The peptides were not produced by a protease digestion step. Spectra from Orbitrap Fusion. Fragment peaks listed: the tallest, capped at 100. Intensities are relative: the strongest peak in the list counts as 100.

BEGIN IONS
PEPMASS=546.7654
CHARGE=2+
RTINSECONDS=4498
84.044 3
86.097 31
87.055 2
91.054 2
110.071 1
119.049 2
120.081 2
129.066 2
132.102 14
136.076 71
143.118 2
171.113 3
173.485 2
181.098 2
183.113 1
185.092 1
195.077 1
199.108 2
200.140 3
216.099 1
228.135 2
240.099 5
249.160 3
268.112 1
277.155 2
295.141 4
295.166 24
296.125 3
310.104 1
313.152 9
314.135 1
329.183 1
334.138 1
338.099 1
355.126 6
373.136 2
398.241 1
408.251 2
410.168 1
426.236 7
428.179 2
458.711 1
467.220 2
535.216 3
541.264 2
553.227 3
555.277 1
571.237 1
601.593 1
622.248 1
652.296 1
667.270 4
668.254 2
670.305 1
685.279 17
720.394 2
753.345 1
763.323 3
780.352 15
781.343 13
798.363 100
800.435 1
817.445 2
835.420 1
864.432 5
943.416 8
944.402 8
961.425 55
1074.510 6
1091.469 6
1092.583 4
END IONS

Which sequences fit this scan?
EQDPTNLYI
Estimated probability: 99%

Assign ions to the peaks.
| m/z | ion |
|---|---|
| 84.044 | E-H2O immonium |
| 86.097 | L/I immonium |
| 87.055 | N immonium |
| 132.102 | y1 |
| 136.076 | Y immonium |
| 171.113 | internal PT-CO |
| 181.098 | internal PT-H2O |
| 199.108 | internal PT |
| 200.140 | internal NL-CO |
| 216.099 | internal TN |
| 228.135 | internal NL |
| 240.099 | b2-H2O |
| 277.155 | y2-H2O |
| 295.141 | internal PTN-H2O |
| 295.166 | y2 |
| 296.125 | internal DPT-H2O |
| 313.152 | internal PTN |
| 314.135 | internal DPT |
| 329.183 | internal TNL |
| 355.126 | b3-H2O |
| 373.136 | b3 |
| 408.251 | y3 |
| 426.236 | internal PTNL |
| 428.179 | internal DPTN |
| 553.227 | b5-H2O |
| 571.237 | b5 |
| 667.270 | b6-H2O |
| 668.254 | b6-NH3 |
| 685.279 | b6 |
| 720.394 | y6 |
| 780.352 | b7-H2O |
| 781.343 | b7-NH3 |
| 798.363 | b7 |
| 835.420 | y7 |
| 943.416 | b8-H2O |
| 944.402 | b8-NH3 |
| 961.425 | b8 |

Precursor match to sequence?
From the calculated m/z, 546.7640, an error of +2.5 ppm follows.